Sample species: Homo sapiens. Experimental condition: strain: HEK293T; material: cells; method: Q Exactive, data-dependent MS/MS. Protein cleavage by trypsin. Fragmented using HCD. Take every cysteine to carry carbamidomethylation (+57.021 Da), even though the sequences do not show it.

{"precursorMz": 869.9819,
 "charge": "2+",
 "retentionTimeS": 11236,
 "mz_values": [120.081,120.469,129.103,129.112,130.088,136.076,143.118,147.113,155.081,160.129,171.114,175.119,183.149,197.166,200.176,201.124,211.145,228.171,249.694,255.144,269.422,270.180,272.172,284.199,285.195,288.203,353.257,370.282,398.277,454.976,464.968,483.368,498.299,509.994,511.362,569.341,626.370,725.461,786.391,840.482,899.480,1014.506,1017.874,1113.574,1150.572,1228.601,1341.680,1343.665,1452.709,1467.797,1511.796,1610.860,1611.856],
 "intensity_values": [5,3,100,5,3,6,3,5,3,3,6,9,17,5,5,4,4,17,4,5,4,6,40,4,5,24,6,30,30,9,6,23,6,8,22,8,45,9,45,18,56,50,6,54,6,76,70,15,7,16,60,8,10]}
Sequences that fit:
1) KVGILDVDLCGPSIPR	99%
Elemental formula: C76H131N21O23S
Matched intensity: 75%
Cleavages seen: 13 of 15
Source protein: Cytosolic Fe-S cluster assembly factor NUBP2 (NUBP2, Q9Y5Y2)
Precursor neutral mass: 1737.949 Da
Annotation: 143.12 = internal-GI-CO, 155.08 = internal-GP, 171.11 = internal-GI, 175.12 = y1, 200.18 = a2, 201.12 = internal-SI, 211.15 = b2-NH3, 228.17 = b2, 255.14 = y2-NH3, 270.18 = internal-VGI, 272.17 = y2, 284.20 = internal-GIL, 285.20 = b3, 370.28 = a4, 398.28 = b4, 483.37 = a5, 511.36 = b5, 569.34 = y5, 626.37 = y6, 725.46 = b7, 786.39 = y7, 840.48 = b8, 899.48 = y8, 1014.51 = y9, 1113.57 = y10, 1228.60 = y11, 1341.68 = y12, 1467.80 = b14, 1511.80 = y14, 1610.86 = y15, 1611.86 = y15 iso1